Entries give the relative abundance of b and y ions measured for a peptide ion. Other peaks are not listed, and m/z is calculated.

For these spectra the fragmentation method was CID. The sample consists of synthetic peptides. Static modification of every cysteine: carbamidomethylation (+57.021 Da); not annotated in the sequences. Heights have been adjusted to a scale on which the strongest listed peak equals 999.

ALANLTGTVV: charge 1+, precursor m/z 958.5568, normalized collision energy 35
[841.478, 999] [b9]
[742.409, 222] [b8]
[584.340, 97] [b6]
[483.293, 78] [b5]
[703.398, 42] [y7]
[476.271, 35] [y5]
[589.356, 34] [y6]
[641.362, 31] [b7]
[774.436, 27] [y8]
[370.208, 8] [b4]
[887.520, 4] [y9]
[375.224, 1] [y4]
[318.202, 1] [y3]

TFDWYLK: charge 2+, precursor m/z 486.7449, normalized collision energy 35
[724.366, 999] [y5]
[249.123, 237] [b2]
[609.340, 74] [y4]
[871.435, 50] [y6]
[364.150, 47] [b3]
[826.377, 34] [b6]
[436.221, 30] [y6²⁺]
[423.260, 26] [y3]
[260.197, 24] [y2]
[713.293, 14] [b5]
[147.113, 12] [y1]
[550.230, 9] [b4]
[305.173, 1] [y4²⁺]

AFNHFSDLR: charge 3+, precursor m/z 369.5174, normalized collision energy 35
[444.720, 999] [y7²⁺]
[518.254, 310] [y8²⁺]
[288.203, 176] [y2]
[219.113, 114] [b2]
[410.175, 66] [b7²⁺]
[387.698, 35] [y6²⁺]
[403.230, 32] [y3]
[490.262, 31] [y4]
[352.661, 22] [b6²⁺]
[319.169, 22] [y5²⁺]
[637.330, 21] [y5]
[175.119, 19] [y1]
[470.215, 17] [b4]
[309.145, 14] [b5²⁺]
[466.717, 8] [b8²⁺]
[235.611, 7] [b4²⁺]
[333.156, 6] [b3]
[617.283, 3] [b5]
[774.389, 2] [y6]
[819.342, 2] [b7]
[704.315, 1] [b6]
[202.119, 1] [y3²⁺]

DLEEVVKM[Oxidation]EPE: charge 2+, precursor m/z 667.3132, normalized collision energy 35
[1089.513, 999] [b9]
[649.286, 514] [y5]
[245.113, 439] [y2]
[748.355, 373] [y6]
[586.272, 297] [b5]
[685.340, 278] [b6]
[593.787, 195] [b10²⁺]
[847.423, 126] [y7]
[487.203, 120] [b4]
[976.466, 80] [y8]
[960.471, 73] [b8]
[545.260, 55] [b9²⁺]
[358.161, 54] [b3]
[553.258, 45] [y9²⁺]
[521.191, 44] [y4]
[609.800, 42] [y10²⁺]
[813.435, 24] [b7]
[229.118, 23] [b2]
[374.156, 21] [y3]
[1105.508, 17] [y9]
[480.739, 13] [b8²⁺]
[1186.566, 12] [b10]
[424.215, 8] [y7²⁺]
[407.221, 1] [b7²⁺]

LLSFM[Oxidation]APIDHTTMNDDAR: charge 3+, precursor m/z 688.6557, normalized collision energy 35
[919.396, 999] [y16²⁺]
[802.346, 167] [y14²⁺]
[728.828, 153] [y13²⁺]
[875.880, 120] [y15²⁺]
[246.156, 65] [y2]
[588.241, 49] [y10²⁺]
[975.938, 44] [y17²⁺]
[679.348, 42] [b6]
[608.311, 39] [b5]
[227.175, 39] [b2]
[590.253, 34] [y5]
[672.337, 32] [b12²⁺]
[822.341, 22] [y7]
[721.293, 21] [y6]
[530.727, 20] [y9²⁺]
[693.309, 18] [y12²⁺]
[923.389, 14] [y8]
[794.879, 13] [b14²⁺]
[737.857, 13] [b13²⁺]
[361.150, 11] [y6²⁺]
[361.183, 11] [y3]
[314.207, 10] [b3]
[621.813, 10] [b11²⁺]
[852.392, 10] [b15²⁺]
[571.289, 9] [b10²⁺]
[476.210, 8] [y4]
[889.485, 8] [b8]
[461.276, 7] [b4]
[1004.512, 7] [b9]
[1141.571, 6] [b10]
[1175.475, 5] [y10]
[945.424, 5] [b17²⁺]
[1060.448, 4] [y9]
[1385.611, 4] [y12]
[776.401, 4] [b7]
[462.198, 3] [y8²⁺]
[1474.707, 2] [b13]
[295.630, 2] [y5²⁺]
[1456.649, 1] [y13]
[1343.666, 1] [b12]
[1288.559, 1] [y11]

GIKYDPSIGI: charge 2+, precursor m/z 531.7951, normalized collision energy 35
[874.467, 999] [b8]
[466.248, 673] [b9²⁺]
[486.292, 559] [y5]
[577.298, 537] [b5]
[892.477, 270] [y8]
[761.383, 259] [b7]
[189.123, 256] [y2]
[931.488, 219] [b9]
[764.383, 182] [y7]
[437.737, 112] [b8²⁺]
[302.207, 102] [y3]
[171.113, 92] [b2]
[601.319, 73] [y6]
[462.271, 70] [b4]
[299.208, 47] [b3]
[503.284, 38] [y9²⁺]
[674.351, 30] [b6]
[389.239, 18] [y4]
[381.195, 7] [b7²⁺]
[446.742, 4] [y8²⁺]
[289.153, 1] [b5²⁺]

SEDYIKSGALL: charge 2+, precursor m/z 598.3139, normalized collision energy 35
[588.372, 999] [y6]
[701.456, 833] [y7]
[979.546, 790] [y9]
[532.767, 544] [b10²⁺]
[951.442, 480] [b9]
[495.172, 428] [b4]
[1064.526, 415] [b10]
[608.256, 386] [b5]
[332.109, 370] [b3]
[864.519, 329] [y8]
[217.082, 266] [b2]
[460.277, 165] [y5]
[245.186, 156] [y2]
[736.351, 79] [b6]
[823.383, 74] [b7]
[476.225, 60] [b9²⁺]
[554.798, 51] [y10²⁺]
[880.405, 49] [b8]
[490.277, 30] [y9²⁺]
[373.245, 23] [y4]
[432.763, 18] [y8²⁺]
[316.223, 15] [y3]
[412.195, 9] [b7²⁺]
[351.231, 6] [y7²⁺]